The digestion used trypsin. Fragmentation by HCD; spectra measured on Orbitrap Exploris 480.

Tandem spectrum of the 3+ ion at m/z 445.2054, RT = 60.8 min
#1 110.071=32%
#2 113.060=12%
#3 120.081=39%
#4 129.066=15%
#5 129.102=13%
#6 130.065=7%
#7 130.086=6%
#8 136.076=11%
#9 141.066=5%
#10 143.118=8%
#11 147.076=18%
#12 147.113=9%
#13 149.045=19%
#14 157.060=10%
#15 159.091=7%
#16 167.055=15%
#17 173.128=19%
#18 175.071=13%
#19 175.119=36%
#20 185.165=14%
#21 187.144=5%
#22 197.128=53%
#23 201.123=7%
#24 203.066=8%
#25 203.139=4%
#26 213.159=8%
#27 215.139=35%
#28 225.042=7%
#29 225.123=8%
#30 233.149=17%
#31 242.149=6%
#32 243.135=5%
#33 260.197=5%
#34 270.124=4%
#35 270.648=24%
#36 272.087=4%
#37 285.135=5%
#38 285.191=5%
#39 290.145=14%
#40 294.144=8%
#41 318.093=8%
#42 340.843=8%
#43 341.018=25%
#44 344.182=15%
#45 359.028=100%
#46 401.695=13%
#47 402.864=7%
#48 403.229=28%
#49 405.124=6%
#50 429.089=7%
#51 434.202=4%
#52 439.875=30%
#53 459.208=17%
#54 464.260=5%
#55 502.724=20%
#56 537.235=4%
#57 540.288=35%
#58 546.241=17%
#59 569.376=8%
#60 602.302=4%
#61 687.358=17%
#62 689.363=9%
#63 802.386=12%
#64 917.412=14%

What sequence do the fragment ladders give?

Taking the precursor at m/z 445.2054 with its charge of 3+, we get a neutral mass of 1332.594 Da.

y ions: C-terminus first, starting mass water plus a proton (19.018):
y1 175.119: +156.101 = R
y2 290.145: +115.026 = D
y3 403.229: +113.084 = L/I
y4 540.288: +137.059 = H
y5 687.358: +147.070 = F
y6 802.386: +115.028 = D
y7 917.412: +115.026 = D
Gap between the last y ion and the whole peptide (MH+): 416.19 = a gap, not read here

These steps get as far as (416.19 Da)DDFHLDR, leaving the gaps open. L stands for leucine or isoleucine, which have the same mass.

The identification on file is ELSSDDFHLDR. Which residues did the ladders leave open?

416.19: ELSS, 416.191 by calculation
Peptide mass: 1332.595 Da (calculated).

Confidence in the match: 99%
Ions assigned: immonium H 110.071, immonium F 120.081, SS-CO internal 147.076, SS-H2O internal 157.060, LS-CO internal 173.128, SS internal 175.071, y1 175.119, LS internal 201.123, SD internal 203.066, a2 215.139, b2-H2O 225.123, b2 243.135, y4(2+) 270.648, FH internal 285.135, y2 290.145, SDD internal 318.093, y5(2+) 344.182, y6(2+) 401.695, y3 403.229, SSDD internal 405.124, y7(2+) 459.208, y8(2+) 502.724, y9-H2O(2+) 537.235, y4 540.288, y9(2+) 546.241, y5 687.358, y6 802.386, y7 917.412